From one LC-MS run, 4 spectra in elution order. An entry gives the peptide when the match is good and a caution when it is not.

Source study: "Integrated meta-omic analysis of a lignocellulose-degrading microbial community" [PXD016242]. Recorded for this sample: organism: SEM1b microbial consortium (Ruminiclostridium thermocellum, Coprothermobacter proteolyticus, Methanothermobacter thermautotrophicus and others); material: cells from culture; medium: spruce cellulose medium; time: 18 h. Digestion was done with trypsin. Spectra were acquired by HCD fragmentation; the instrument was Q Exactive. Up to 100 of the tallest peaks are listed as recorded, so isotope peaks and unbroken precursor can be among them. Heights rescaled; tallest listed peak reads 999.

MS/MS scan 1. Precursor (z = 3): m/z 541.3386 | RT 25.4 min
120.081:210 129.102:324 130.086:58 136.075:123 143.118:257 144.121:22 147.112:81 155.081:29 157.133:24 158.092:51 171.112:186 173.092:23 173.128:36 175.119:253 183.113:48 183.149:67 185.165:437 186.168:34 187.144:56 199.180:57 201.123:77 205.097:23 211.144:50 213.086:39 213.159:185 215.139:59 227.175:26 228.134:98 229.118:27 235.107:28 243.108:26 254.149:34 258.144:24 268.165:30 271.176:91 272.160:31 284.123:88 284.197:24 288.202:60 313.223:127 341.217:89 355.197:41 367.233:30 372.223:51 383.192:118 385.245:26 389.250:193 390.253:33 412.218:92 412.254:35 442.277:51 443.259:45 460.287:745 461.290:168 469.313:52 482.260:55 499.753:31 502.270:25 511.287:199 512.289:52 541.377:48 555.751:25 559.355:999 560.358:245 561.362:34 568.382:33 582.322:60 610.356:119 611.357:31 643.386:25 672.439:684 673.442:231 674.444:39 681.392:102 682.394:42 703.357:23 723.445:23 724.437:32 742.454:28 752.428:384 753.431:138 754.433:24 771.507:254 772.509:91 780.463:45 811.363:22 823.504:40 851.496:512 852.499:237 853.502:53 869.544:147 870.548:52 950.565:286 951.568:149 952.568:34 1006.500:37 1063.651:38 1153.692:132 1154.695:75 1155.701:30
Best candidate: LAGVKPDAVIIVATVR - 30%; else LAGVKPDAVIVIATVR - 10%
The peaks leave doubt about the order of one residue pair.
Peak annotations for the leading candidate: a2 (157.133), y1-NH3 (158.092), y1 (175.119), a4 (313.223), b4 (341.217), b5 (469.313), b7 (681.392), b7 iso1 (682.394), a8 (724.437), b8 (752.428), b8 iso1 (753.431), b8 iso2 (754.433), y7 (771.507), y7 iso1 (772.509), a9 (823.504), b9 (851.496), b9 iso1 (852.499), b9 iso2 (853.502), y11 (1153.692), y11 iso1 (1154.695), y11 iso2 (1155.701)

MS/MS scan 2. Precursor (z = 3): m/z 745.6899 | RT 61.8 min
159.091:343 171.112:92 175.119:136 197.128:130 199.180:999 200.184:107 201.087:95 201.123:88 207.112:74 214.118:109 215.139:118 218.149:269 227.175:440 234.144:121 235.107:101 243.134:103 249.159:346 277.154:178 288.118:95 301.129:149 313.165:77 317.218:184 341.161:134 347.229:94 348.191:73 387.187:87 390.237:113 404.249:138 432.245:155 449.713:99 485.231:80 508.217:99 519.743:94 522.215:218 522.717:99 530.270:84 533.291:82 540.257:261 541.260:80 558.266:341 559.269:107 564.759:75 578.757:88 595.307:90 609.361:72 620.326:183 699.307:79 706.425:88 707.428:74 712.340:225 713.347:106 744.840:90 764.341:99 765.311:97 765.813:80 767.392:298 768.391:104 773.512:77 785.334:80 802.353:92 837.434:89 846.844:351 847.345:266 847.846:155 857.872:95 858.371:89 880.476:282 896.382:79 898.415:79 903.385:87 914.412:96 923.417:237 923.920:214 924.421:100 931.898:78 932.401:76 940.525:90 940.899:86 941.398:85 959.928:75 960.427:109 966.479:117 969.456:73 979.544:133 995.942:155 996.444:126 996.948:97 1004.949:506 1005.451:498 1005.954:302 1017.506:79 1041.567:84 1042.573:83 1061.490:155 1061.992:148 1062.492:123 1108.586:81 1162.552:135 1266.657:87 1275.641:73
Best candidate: LLYLEDEELLEELYDVAK with a calcium ion in place of two protons (+37.947 Da) (unlocalised) - 90%
From protein: Biotin and thiamin synthesis associated (Cthe_0654, A3DD60); Species: Acetivibrio thermocellus
Peak annotations: a2 (199.180), a2 iso1 (200.184), y2-NH3 (201.123), y2 (218.149), b2 (227.175), y3 (317.218), b3 (390.237), y4 (432.245), y5 (595.307), b6 (785.334), y13 2+ (802.353), y7 (837.434), y14-H2O 2+ (857.872), y14-H2O 2+ iso1 (858.371), y15-H2O 2+ (914.412), y15 2+ (923.417), y15 2+ iso1 (923.920), y15 2+ iso2 (924.421), y8 (966.479), y16-H2O 2+ (995.942), y16-H2O 2+ iso1 (996.444), y16-H2O 2+ iso2 (996.948), y16 2+ (1004.949), y16 2+ iso1 (1005.451), y16 2+ iso2 (1005.954), y17 2+ (1061.490), y17 2+ iso1 (1061.992), y17 2+ iso2 (1062.492)

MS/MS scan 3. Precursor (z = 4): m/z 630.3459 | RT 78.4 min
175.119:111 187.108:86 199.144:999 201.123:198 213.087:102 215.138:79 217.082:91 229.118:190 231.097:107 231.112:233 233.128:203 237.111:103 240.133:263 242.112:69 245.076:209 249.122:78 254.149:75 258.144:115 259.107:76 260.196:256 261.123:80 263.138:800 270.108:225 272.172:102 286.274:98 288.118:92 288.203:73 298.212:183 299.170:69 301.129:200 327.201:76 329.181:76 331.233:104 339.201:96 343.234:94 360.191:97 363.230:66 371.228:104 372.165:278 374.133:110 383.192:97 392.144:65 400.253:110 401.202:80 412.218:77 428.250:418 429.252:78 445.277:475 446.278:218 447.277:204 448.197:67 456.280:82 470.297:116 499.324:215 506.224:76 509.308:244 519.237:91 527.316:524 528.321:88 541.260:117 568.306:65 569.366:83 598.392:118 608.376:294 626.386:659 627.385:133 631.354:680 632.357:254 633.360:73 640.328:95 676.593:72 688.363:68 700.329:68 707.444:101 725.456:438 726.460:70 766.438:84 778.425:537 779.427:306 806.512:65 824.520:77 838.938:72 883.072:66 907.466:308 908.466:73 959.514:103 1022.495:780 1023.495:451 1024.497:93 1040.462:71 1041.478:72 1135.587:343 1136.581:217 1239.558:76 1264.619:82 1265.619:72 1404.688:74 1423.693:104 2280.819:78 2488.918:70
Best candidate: VVVTGLGVVSALGTEIDEFWNAIK as its M+1 isotope - 99%
Modifications: none; Calculated mass: 2516.3526 Da; Intensity explained: 63%; From protein: 3-oxoacyl-[acyl-carrier-protein] synthase 2 (Cthe_0932, A3DDY7); Species: Acetivibrio thermocellus
Peak annotations: VS internal (187.108), b2 (199.144), VT internal (201.123), TE-H2O internal (213.087), DE-CO internal (217.082), ID internal (229.118), TE internal (231.097), VTG-H2O internal (240.133), DE internal (245.076), VTG internal (258.144), y2 (260.196), GTE-H2O internal (270.108), GTE internal (288.118), b3 (298.212), NAI internal (299.170), WN internal (301.129), GLGV internal (327.201), TGLG internal (329.181), y3 (331.233), VTGL internal (371.228), WNA internal (372.165), DEF-H2O internal (374.133), DEF internal (392.144), LGTE internal (401.202), y4-NH3 (428.250), y4-NH3 iso1 (429.252), y4 (445.277), y4 iso1 (446.278), FWN internal (448.197), b5 (456.280), FWNA internal (519.237), b6 (569.366), a7 (598.392), b7-H2O (608.376), b7 (626.386), b7 iso1 (627.385), b8-H2O (707.444), b8 (725.456), b8 iso1 (726.460), y6 (778.425), y6 iso1 (779.427), b9-H2O (806.512), b9 (824.520), y7 (907.466), y7 iso1 (908.466), y8 (1022.495), y8 iso1 (1023.495), y8 iso2 (1024.497), y9 (1135.587), y9 iso1 (1136.581), y10 (1264.619), y10 iso1 (1265.619), y12-H2O (1404.688)

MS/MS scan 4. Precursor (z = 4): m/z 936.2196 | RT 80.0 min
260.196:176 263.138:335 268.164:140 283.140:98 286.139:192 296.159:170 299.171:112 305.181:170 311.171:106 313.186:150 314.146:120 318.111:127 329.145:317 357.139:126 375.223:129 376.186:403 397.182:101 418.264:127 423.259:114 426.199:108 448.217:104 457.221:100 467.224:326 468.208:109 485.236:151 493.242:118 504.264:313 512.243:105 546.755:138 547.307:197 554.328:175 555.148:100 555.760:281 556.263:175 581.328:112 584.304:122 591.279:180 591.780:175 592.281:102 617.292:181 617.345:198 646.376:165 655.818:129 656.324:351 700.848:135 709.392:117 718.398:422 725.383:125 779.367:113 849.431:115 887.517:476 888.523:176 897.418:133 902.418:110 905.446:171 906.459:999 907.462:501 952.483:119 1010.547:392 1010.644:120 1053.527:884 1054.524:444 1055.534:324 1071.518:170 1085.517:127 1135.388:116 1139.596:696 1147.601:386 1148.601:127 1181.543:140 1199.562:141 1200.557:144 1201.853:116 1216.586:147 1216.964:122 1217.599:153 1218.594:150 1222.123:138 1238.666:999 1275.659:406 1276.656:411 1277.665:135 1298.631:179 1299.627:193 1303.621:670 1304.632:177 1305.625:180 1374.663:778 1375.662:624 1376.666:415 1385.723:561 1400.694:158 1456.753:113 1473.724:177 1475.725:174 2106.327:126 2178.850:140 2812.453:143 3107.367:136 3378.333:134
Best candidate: QALGDVNTNQSAVLNAQTIAEQVASYFGMTLEDLK as its M+2 isotope - 90%; else QALGDVNTNQSAVLN[+0.9840]AQTIAEQVASYFGMTLEDLK as its M+1 isotope - 5%
A deamidated peptide is hard to tell from a heavier isotope of the unmodified one.
Modifications: none; Calculated mass: 3738.8411 Da; Intensity explained: 45%; From protein: Chromosomal replication initiator protein DnaA (dnaA, B5Y6N7); Species: Coprothermobacter proteolyticus
Peak annotations for the leading candidate: y2 (260.196), LGD internal (286.139), b3-NH3 (296.159), LNA internal (299.171), b3 (313.186), NAQ internal (314.146), DVN internal (329.145), y3 (375.223), b5-H2O (467.224), b5-NH3 (468.208), b5 (485.236), y4 (504.264), b6 (584.304), y5 (617.345), y6 (718.398), y7 (849.431), y8 (906.459), y8 iso1 (907.462), y9 (1053.527), y9 iso1 (1054.524), y9 iso2 (1055.534), b12-H2O (1181.543), b12 (1199.562), b12 iso1 (1200.557), y10 (1216.586), y10 iso1 (1217.599), y10 iso2 (1218.594), b13 (1298.631), b13 iso1 (1299.627), y11 (1303.621), y11 iso1 (1304.632), y11 iso2 (1305.625), y12 (1374.663), y12 iso1 (1375.662), y12 iso2 (1376.666), y13 (1473.724)